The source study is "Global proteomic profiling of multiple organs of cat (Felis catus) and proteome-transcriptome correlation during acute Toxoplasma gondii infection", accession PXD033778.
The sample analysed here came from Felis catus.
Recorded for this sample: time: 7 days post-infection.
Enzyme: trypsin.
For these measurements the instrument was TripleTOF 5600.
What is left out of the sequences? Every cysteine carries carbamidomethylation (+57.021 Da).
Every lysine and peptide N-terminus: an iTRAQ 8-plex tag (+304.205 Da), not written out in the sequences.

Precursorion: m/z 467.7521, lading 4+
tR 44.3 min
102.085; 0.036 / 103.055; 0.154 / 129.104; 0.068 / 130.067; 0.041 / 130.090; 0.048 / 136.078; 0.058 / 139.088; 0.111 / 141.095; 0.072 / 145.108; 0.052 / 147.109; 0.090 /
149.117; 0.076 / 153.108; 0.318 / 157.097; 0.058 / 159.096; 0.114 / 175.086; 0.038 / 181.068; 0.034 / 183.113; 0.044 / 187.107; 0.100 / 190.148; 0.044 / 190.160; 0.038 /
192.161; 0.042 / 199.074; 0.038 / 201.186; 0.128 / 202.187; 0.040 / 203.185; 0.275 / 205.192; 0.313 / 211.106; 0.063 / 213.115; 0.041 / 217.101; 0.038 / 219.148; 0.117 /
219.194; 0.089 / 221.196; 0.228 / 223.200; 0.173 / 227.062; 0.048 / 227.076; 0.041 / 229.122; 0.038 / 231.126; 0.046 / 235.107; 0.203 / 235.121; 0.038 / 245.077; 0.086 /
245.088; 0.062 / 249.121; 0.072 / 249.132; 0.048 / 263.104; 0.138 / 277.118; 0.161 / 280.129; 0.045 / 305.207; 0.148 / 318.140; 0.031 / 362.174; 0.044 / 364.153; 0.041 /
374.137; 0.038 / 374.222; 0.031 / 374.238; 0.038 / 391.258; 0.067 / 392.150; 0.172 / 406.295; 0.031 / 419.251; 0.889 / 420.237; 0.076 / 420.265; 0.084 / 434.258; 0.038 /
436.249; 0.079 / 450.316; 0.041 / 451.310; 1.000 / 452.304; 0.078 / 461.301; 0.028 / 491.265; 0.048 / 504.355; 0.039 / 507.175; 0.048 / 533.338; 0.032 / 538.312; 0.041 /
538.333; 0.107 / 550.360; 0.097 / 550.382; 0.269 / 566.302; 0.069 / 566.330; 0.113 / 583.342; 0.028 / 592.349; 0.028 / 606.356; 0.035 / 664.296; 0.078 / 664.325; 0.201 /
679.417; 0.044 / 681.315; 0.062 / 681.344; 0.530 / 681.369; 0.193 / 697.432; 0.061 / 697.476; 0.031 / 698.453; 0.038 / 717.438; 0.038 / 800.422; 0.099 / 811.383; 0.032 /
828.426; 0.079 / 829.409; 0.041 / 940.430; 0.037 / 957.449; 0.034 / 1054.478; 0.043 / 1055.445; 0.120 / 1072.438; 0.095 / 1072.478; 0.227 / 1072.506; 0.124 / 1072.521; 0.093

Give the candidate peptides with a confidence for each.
{"NFDFEDVFVK": "99%"}

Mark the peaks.
- y1, 451.310
- b1, 419.251
- b3, 681.344
- y2, 550.382
- b6, 1072.478
- b3-NH3, 664.325
- b6-NH3, 1055.445
- a2, 538.333
- a1, 391.258
- b6-H2O, 1054.478
- b5-NH3, 940.430
- b5, 957.449
- b4-NH3, 811.383

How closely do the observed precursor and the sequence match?
We calculate m/z 467.7567, so the error is -9.9 ppm.

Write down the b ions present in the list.
b1, b3, b5 and b6.

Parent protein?
NADH dehydrogenase [ubiquinone] 1 alpha subcomplex subunit 9, mitochondrial (NDUFA9, A0ABI7ZGA4), residues 144 to 153.

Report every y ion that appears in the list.
y1 and y2.